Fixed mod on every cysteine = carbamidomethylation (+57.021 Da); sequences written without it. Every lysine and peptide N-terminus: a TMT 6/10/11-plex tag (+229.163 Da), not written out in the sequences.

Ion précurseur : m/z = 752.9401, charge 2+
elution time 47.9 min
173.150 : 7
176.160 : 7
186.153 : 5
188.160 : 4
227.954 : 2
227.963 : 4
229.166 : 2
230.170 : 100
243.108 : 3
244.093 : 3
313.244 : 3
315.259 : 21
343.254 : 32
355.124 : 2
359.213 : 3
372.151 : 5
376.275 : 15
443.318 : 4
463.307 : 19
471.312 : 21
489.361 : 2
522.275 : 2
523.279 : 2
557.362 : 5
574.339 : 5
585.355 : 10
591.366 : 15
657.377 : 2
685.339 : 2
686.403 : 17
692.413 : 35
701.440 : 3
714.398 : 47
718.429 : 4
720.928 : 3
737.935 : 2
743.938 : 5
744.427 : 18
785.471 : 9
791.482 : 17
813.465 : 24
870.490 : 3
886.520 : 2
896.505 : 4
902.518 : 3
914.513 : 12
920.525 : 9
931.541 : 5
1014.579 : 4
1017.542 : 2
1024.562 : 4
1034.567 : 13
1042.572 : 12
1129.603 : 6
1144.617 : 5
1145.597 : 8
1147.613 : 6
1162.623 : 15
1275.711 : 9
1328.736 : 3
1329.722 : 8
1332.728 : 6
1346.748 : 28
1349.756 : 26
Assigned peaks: 230.170 = whole tag; 714.398 = b4; 692.413 = y4; 343.254 = b1; 813.465 = b5; 315.259 = a1; 471.312 = b2; 463.307 = y2; 744.427 = p-NH3²⁺; 686.403 = a4; 791.482 = y5; 376.275 = y1; 1162.623 = y8; 591.366 = y3; 1034.567 = y7; 914.513 = b6; 1042.572 = b7; 585.355 = b3; 920.525 = y6; 785.471 = a5; 1145.597 = y8-NH3; 1129.603 = b8; 743.938 = p-H2O²⁺; 574.339 = y3-NH3; 372.151 = internal QNE; 1144.617 = y8-H2O; 557.362 = a3; 1014.579 = a7; 896.505 = b6-H2O; 443.318 = a2; 1024.562 = b7-H2O; 244.093 = internal NE; 243.108 = internal QN; 902.518 = y6-H2O; 886.520 = a6; 1017.542 = y7-NH3
Shortlist: {"LQNEVTQSK": "99%"}
PTMs: only the fixed ones | Elemental formula: C59[13C]8H115N15[15N]2O21 | Calculated monoisotopic mass: 1503.8663 Da | Matched intensity: 77% | From protein: Myosin heavy chain-like, isoform B (Mhcl, Q8INC3) | Position in protein: 1994-2002 | Protein's organism: Drosophila melanogaster | Measured neutral mass: 1503.866 Da | Order not shown by the fragments: none

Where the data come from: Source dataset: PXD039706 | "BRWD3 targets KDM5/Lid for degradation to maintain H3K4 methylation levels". The sample comes from Drosophila melanogaster. Conditions of this sample: material: embryos; time: 18-24 h after egg laying; extract: anti-HA immunoprecipitation; mixed conditions: BRWD3-HA IP and Oregon-R control IP, 3 replicates each. Digestion was done with trypsin. Mass spectrometer: Orbitrap Fusion. Fragmentation method: HCD.